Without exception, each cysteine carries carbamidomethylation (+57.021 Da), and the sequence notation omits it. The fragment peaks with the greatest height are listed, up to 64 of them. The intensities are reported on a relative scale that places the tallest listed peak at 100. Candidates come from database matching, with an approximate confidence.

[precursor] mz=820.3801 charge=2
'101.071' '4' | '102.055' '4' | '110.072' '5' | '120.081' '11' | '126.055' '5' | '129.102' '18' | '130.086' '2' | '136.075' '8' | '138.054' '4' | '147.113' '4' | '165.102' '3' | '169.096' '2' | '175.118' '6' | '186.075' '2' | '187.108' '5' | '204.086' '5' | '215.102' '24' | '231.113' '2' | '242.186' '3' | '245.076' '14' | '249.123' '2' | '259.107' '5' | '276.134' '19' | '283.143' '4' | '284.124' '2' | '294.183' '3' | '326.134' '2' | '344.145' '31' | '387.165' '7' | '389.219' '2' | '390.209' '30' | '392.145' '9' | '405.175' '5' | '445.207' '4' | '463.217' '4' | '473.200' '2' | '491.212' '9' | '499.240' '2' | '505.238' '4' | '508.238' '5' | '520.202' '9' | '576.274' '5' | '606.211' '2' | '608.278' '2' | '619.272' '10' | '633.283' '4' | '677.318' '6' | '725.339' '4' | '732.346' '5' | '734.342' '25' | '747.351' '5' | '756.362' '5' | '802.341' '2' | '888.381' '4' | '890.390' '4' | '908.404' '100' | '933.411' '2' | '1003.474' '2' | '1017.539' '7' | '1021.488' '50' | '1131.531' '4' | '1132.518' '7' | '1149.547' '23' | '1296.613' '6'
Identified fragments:
y1 +R: 175.118
y4 +GGT: 390.209
y5 +D: 505.238
y6 +A: 576.274
y7 +T: 677.318
y8 +G: 734.342
y10 +SS: 908.404
y11 +I: 1021.488
y12 +Q: 1149.547
y13 +F: 1296.613
b2 +VD: 215.102
b3 +E: 344.145
b4 +F: 491.212
b5 +Q: 619.272
y10-18: 890.390
y11-18: 1003.474
y12-18: 1131.531
y12-17: 1132.518
b3-18: 326.134
b4-18: 473.200
a2: 187.108
a4: 463.217
int DE: 245.076
int FQ: 276.134
int EFQ-18: 387.165
int FQI: 389.219
int DEF: 392.145
int EFQ: 405.175
int DEFQ: 520.202
imm(Q): 101.071
imm(E): 102.055
imm(F): 120.081
Candidate: VDEFQISSGTADGGTR
Match probability: 99%
Modifications: none; Chemical formula: C67H106N20O28; Mass error: -1.8 ppm; Explained intensity: 77%; From protein: Histone acetyltransferase type B catalytic subunit (AaeL_AAEL006177, A0A1S4FCY6); Protein positions: 131-146; Taxon: Aedes aegypti; Observed mass: 1638.746 Da; Residues the ladder does not order: V1-D2, G13-T15

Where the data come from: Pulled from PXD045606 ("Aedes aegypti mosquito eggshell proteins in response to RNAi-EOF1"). The biological material was derived from Aedes aegypti aegypti. Protein cleavage by trypsin. The experiment used Q Exactive Plus as its mass spectrometer.